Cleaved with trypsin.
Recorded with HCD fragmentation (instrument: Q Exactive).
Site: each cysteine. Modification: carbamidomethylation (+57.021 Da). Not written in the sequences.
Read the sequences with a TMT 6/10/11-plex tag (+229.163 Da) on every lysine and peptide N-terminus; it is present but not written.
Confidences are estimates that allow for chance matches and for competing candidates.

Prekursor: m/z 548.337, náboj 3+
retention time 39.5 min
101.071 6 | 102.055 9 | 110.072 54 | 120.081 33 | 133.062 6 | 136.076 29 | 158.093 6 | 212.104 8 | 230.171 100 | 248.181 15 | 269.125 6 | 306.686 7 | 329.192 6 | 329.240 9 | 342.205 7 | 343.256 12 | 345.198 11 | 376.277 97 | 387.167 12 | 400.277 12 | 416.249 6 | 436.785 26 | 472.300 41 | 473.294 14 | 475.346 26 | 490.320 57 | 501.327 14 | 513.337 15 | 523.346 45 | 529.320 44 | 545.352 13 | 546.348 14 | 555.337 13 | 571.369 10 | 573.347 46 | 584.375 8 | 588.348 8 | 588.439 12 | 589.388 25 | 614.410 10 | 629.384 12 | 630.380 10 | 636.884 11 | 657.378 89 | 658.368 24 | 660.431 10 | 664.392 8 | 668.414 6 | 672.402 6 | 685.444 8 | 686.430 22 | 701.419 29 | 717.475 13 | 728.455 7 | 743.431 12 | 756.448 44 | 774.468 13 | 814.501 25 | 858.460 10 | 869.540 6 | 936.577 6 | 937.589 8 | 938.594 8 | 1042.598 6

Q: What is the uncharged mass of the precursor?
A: Result 1641.989 Da; calc: (m/z − 1.00728) × 3.

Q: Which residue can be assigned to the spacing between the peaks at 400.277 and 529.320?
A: The distance between the peaks is 129.043, which fits the residue mass of glutamate (E), 129.043.

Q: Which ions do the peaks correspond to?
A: 376.277 y1 +K | 490.320 y2 +N | 589.388 y3 +V | 660.431 y4 +A | 774.468 y5 +N | 329.240 b1 +V | 400.277 b2 +A | 529.320 b3 +E | 657.378 b4 +Q | 756.448 b5 +V | 869.540 b6 +L | 473.294 y2-NH3 | 501.327 a3 | 629.384 a4 | 728.455 a5 | 101.071 imm(Q) | 102.055 imm(E) | 230.171 intact tag

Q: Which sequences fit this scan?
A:
  VAEQVLNAVNK [confident, 99%]

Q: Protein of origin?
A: Retinoid-inducible serine carboxypeptidase (SCPEP1, Q9HB40), residues 233 to 243.

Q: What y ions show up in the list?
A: y1, y2, y3, y4 and y5.